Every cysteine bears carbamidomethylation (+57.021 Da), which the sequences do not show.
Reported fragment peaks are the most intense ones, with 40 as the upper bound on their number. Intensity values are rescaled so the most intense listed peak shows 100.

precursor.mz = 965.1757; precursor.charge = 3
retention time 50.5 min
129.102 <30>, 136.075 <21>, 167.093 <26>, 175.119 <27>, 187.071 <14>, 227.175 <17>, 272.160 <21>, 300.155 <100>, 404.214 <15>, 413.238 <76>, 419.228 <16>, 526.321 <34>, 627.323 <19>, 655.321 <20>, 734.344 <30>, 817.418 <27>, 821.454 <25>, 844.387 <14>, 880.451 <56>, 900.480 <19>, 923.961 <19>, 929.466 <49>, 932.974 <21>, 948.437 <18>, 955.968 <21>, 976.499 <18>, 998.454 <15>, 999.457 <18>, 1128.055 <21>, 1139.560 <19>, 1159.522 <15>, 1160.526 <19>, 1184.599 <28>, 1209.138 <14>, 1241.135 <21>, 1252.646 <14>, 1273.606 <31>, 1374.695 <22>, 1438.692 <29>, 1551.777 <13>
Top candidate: DAIILIFANKQDLPDAM[+15.9949]KPHEIQEK
Conf.: high, 90%
Other contenders: nothing close
Modifications: oxidation on M17; Calculated mass: 2892.5055 Da; Intensity explained: 53%; Cleavages seen: 9 of 24; Taxon: Homo sapiens; Neutral mass: 2892.505 Da
Peaks accounted for: {"129.102": "y1-H2O", "187.071": "b2", "227.175": "int. II", "272.160": "a3", "300.155": "b3", "404.214": "y3", "413.238": "b4", "526.321": "b5", "734.344": "int. PHEIQE", "880.451": "y7", "1128.055": "y19++", "1184.599": "y20++", "1209.138": "y21-CH4SO++", "1241.135": "y21++", "1374.695": "y12-CH4SO", "1438.692": "y12", "1551.777": "y13"}

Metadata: Sample species: Homo sapiens. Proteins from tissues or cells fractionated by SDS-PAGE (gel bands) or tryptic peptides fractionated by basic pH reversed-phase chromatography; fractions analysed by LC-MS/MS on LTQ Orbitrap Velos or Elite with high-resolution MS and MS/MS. Sample details: clinical group: histologically normal; time: adult; material: natural killer cells; extract: basic reversed-phase peptide fractionation; method: basic reversed-phase fractionation, LTQ Orbitrap Elite; fraction: 25. The peptides result from digestion with trypsin. The spectra were recorded with HCD fragmentation.